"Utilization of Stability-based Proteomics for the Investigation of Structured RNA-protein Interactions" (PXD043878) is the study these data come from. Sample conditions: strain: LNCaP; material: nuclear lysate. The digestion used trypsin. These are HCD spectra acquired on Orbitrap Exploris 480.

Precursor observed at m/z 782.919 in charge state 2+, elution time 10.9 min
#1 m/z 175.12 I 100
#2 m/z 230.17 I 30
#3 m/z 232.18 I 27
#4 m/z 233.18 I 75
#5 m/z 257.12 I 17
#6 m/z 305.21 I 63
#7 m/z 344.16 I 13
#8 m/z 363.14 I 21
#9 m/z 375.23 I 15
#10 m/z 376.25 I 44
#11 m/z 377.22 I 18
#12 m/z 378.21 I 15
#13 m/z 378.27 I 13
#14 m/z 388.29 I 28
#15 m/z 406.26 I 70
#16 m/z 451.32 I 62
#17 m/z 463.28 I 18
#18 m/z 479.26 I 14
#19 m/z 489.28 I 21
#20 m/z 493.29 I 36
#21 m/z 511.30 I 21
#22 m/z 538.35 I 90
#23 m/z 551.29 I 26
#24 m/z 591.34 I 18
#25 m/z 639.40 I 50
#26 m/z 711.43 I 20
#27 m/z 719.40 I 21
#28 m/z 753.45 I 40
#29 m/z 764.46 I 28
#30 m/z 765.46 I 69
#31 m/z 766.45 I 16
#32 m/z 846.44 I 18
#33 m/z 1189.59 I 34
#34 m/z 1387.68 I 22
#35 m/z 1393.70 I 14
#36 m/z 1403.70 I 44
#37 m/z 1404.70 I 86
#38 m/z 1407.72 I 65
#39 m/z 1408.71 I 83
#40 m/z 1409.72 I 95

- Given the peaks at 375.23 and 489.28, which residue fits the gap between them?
  Subtraction gives 114.05, which matches the residue mass of asparagine (N) (114.04).

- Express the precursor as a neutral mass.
  That works out to 1563.823 Da: (m/z − 1.00728) × 2.

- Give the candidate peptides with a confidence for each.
  1. (tmtpro)-ASQQQQTNSIR (confident, 99%)

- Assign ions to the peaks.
  175.12 y1; 305.21 cleaved tag; 375.23 y3; 376.25 b1; 463.28 b2; 489.28 y4; 591.34 b3; 719.40 b4; 846.44 y7; 1189.59 y10